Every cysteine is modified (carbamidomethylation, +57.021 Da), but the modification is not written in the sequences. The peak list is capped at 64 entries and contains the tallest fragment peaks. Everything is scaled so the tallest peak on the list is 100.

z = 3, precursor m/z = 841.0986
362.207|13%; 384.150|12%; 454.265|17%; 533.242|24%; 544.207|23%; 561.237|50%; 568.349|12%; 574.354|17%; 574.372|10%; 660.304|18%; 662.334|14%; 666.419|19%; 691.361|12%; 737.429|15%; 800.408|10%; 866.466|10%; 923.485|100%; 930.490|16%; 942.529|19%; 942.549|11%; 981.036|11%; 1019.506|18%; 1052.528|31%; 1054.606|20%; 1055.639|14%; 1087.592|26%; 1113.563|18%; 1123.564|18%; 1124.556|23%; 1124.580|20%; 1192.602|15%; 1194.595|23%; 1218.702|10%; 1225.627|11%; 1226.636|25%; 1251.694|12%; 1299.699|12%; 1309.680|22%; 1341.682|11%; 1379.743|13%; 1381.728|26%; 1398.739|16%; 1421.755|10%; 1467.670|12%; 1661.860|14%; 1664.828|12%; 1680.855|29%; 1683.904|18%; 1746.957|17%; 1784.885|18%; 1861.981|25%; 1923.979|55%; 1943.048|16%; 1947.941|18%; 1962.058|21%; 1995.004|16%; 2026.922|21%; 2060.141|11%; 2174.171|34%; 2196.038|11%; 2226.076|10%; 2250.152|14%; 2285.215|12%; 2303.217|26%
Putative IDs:
1) SMENVVDKPLLTAAEGEYIVQSK [99%]
Mods: none
Chemical formula: C110H181N27O38S
Calculated mass: 2520.2782 Da
Share of listed intensity explained: 56%
Bond coverage: 16 of 22
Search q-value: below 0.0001
Protein: LysM peptidoglycan-binding domain-containing protein (D1632_03620, A0A3M7LFW1)
Species: Chryseobacterium nematophagum
Observed mass: 2520.274 Da
Assignments: 362.21 -> y3, 454.27 -> internal DKPL, 533.24 -> a5, 544.21 -> b5-NH3, 561.24 -> b5, 574.35 -> y5, 660.30 -> b6, 691.36 -> b13-NH3(2+), 737.43 -> y6, 866.47 -> y7, 923.49 -> y8, 981.04 -> y18(2+), 1052.53 -> y9, 1087.59 -> y20(2+), 1113.56 -> b10, 1123.56 -> y10, 1194.60 -> y11, 1226.64 -> b11, 1309.68 -> b12-H2O, 1381.73 -> b13-NH3, 1398.74 -> b13, 1746.96 -> y16, 1784.89 -> b17, 1861.98 -> y17, 1943.05 -> y18-H2O, 1947.94 -> b18, 2060.14 -> y19, 2174.17 -> y20, 2285.22 -> y21-H2O, 2303.22 -> y21

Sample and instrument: organism=Chryseobacterium nematophagum. Recorded for this sample: material: culture supernatant (secreted proteins); genotype: wild type; time: overnight culture; extract: TCA precipitation. Enzyme: trypsin. What were the spectra measured on? timsTOF HT.